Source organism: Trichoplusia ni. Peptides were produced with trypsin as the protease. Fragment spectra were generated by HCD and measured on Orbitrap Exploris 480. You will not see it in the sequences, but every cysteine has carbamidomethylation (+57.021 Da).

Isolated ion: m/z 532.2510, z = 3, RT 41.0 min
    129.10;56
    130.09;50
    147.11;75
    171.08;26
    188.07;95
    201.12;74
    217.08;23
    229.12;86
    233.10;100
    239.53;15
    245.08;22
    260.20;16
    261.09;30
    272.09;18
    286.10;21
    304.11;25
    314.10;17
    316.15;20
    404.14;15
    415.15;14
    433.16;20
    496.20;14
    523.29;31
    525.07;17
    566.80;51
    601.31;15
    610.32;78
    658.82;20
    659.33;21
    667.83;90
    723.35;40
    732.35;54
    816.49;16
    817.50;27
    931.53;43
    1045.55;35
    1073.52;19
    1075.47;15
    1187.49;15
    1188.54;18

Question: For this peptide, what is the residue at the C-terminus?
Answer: Lysine (K)

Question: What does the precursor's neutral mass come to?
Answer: Take the m/z, subtract 1.00728, multiply what remains by 3, and you get 1593.731 Da.

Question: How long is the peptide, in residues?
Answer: The peptide has 14 residues.

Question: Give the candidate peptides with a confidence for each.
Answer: {"MEDSSNDEIRASIK": 0.99}

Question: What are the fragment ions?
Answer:
129.10 y1-18
130.09 y1-17
147.11 y1
201.12 y4-17^2
217.08 int ED-28
233.10 a2
245.08 int ED
260.20 y2
261.09 b2
404.14 int DSSN
523.29 y9^2
566.80 y10^2
601.31 y11-18^2
610.32 y11^2
658.82 y12-18^2
659.33 y12-17^2
667.83 y12^2
723.35 y13-18^2
732.35 y13^2
816.49 y7
931.53 y8
1045.55 y9

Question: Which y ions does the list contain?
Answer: y1, y2, y7, y8, y9, y10, y11, y12 and y13.

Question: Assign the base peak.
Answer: The ion a2 accounts for m/z 233.10: the first 2 residues (ME), charge 1+, minus CO.

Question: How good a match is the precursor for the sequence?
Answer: Calculated m/z: 532.2508; error: +0.5 ppm.

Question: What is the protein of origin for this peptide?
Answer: Pre-mRNA-processing factor 39 isoform X2 (LOC113504863, A0A7E5WS67), residues 186 to 199.